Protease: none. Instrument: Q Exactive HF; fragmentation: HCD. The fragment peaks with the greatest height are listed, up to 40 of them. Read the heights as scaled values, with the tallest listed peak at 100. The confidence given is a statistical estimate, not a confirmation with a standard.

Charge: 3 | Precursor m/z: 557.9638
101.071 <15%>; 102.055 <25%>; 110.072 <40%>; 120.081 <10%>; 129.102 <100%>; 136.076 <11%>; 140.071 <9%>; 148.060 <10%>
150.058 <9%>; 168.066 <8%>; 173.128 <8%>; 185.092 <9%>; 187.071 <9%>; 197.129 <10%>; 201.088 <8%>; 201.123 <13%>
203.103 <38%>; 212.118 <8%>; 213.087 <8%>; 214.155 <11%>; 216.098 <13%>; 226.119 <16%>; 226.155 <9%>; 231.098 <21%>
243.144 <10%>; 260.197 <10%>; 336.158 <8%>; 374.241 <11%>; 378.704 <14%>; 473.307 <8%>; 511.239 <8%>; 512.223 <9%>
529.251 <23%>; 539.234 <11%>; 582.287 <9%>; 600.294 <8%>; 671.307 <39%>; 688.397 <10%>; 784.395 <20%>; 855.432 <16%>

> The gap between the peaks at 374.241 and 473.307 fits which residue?
Gap of 99.066 observed, consistent with residue mass 99.068 for valine (V).

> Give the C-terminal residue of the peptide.
Leucine or isoleucine, L/I.

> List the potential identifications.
{"AQERADIAESQVNKL": "near certain, 98%"}

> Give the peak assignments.
imm(Q) at 101.071, imm(E) at 102.055, y2 at 260.197, b6++ at 336.158, y3 at 374.241, y4 at 473.307, b6 at 671.307, y6 at 688.397, b7 at 784.395, b8 at 855.432